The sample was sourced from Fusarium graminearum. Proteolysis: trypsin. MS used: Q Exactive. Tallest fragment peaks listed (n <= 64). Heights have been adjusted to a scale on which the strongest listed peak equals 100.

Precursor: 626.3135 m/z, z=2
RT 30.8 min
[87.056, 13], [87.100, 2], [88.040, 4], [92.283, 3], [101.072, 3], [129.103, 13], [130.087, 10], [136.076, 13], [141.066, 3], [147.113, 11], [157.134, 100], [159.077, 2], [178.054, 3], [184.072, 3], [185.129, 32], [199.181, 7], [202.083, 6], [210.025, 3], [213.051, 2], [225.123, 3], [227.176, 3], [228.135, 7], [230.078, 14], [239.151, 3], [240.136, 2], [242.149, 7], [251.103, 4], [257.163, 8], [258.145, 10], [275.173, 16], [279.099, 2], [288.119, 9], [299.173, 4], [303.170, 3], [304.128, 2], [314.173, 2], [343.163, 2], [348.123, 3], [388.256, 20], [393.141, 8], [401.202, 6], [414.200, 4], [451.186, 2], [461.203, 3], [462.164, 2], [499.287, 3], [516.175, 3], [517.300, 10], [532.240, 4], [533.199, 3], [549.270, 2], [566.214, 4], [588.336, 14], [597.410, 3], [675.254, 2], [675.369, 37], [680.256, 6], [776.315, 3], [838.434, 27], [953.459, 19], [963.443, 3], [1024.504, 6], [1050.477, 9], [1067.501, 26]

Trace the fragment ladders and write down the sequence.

The precursor sits at m/z 626.3135 with charge 2+, so the neutral mass is 1250.612 Da.

y ladder as read from the C-terminus, with water plus a proton (19.018) as the base:
y1 147.113: +128.095 = K
y2 275.173: +128.060 = Q
y3 388.256: +113.083 = L/I
y4 517.300: +129.044 = E
y5 588.336: +71.036 = A
y6 675.369: +87.033 = S
y7 838.434: +163.065 = Y
y8 953.459: +115.025 = D
y9 1067.501: +114.042 = N
MH+ minus the last y ion: 184.12 = a gap that may be A + L/I (this step gives no order)

b ions read from the N-terminal end; the starting point is a proton (1.007):
b2 185.129: +184.122 = a gap that may be A + L/I (this step gives no order)
b3 299.173: +114.044 = N
b4 414.200: +115.027 = D

Together the steps give <184.122>NDYSAELQK, with each open stretch written as its mass. I and L are not distinguished.

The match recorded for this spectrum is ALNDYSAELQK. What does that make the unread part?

184.122: AL, 184.121 by calculation
The peptide's calculated mass is 1250.614 Da.

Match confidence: 99%
Fragment annotation:
87.056 imm. N
88.040 imm. D
101.072 imm. Q
129.103 y1-H2O
130.087 y1-NH3
136.076 imm. Y
141.066 SA-H2O internal
147.113 y1
157.134 a2
159.077 SA internal
185.129 b2
202.083 ND-CO internal
228.135 LN internal
230.078 ND internal
242.149 LQ internal
251.103 YS internal
257.163 y2-H2O
258.145 y2-NH3
275.173 y2
279.099 DY internal
288.119 SAE internal
299.173 b3
314.173 AEL internal
343.163 LND internal
388.256 y3
393.141 NDY internal
401.202 SAEL internal
414.200 b4
451.186 YSAE internal
499.287 y4-H2O
517.300 y4
588.336 y5
675.369 y6
838.434 y7
953.459 y8
1050.477 y9-NH3
1067.501 y9